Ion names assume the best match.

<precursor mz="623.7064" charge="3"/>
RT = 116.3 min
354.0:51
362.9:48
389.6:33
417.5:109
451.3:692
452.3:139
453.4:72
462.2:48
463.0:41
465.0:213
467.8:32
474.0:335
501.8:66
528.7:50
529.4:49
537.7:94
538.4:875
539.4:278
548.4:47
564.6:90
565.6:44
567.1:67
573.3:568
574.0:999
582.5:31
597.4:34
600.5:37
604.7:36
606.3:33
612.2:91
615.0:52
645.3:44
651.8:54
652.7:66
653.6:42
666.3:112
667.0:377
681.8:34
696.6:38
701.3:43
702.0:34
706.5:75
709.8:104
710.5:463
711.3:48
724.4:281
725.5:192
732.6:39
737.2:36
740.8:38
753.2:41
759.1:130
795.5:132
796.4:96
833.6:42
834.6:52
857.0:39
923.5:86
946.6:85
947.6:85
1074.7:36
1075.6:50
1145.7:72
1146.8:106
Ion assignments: {"451.3": "y1 +K(+304.21)", "538.4": "y2 +S", "724.4": "y3 +W", "795.5": "y4 +A", "923.5": "y5 +Q", "833.6": "b5", "417.5": "b5^2", "946.6": "b6 +L", "474.0": "b6^2", "1074.7": "b7 +Q", "537.7": "b7^2", "1145.7": "b8 +A", "573.3": "b8^2", "666.3": "b9^2 +W", "709.8": "b10^2 +S", "706.5": "y3-H2O", "465.0": "b6-H2O^2", "564.6": "b8-H2O^2", "452.3": "y1 isotope", "539.4": "y2 isotope"}
Rank 1: (+304.21)-VTLNTLQAWSK(+304.21), almost certain
Modified residues: a TMTpro tag on the N-terminus and a TMTpro tag on K11; Calculated mass: 1868.1017 Da; Intensity explained: 52%; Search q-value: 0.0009

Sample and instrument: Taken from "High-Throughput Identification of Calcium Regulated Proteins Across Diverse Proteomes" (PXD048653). Sampled organism(s): Homo sapiens. The proteins were cleaved with trypsin. The peptide ions were fragmented by CID; the mass spectrometer was Orbitrap Eclipse. The fragment scans are low resolution (about ±0.5 m/z).